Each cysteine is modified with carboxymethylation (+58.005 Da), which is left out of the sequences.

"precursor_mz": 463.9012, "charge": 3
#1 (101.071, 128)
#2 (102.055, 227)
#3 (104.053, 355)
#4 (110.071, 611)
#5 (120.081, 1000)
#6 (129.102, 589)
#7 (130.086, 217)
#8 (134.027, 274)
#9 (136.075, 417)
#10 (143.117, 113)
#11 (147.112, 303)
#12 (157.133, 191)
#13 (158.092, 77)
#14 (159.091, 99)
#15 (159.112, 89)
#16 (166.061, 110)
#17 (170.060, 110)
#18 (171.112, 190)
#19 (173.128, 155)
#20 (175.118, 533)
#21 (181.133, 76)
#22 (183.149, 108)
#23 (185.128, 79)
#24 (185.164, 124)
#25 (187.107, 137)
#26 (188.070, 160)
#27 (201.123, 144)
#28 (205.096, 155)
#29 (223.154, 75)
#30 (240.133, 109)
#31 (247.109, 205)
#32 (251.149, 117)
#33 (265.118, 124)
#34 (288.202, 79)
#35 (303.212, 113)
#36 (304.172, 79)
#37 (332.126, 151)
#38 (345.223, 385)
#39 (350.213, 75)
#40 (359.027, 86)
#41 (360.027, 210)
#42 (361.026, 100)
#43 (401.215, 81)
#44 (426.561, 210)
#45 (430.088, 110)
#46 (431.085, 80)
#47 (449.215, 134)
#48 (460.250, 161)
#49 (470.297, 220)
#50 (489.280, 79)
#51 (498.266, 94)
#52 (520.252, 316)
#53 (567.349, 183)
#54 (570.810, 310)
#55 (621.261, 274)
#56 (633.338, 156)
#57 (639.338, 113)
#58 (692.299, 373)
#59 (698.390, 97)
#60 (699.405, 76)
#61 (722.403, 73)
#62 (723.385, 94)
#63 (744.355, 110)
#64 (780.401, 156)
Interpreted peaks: 175.118 = y1 +R; 288.202 = y2 +L; 345.223 = y3 +G; 460.250 = y4 +D; 621.261 = y5 +C; 692.299 = y6 +A; 470.297 = b4; 567.349 = b5 +P; 698.390 = b6 +M; 158.092 = y1-NH3; 102.055 = imm. E; 104.053 = imm. M
Suggested sequence: KVIEPMACDGLR (prob. 0.99)
Mass error: +1.8 ppm; Cleavages seen: 8 of 11

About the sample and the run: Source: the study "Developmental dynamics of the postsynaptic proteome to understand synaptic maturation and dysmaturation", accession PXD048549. The study covers Callithrix jacchus and Mus musculus. Sample conditions: health: normal; time: adult; extract: postsynaptic density fraction. The protein sample was treated with trypsin for digestion. The instrument in this experiment was Q Exactive HF-X; ions were fragmented by HCD.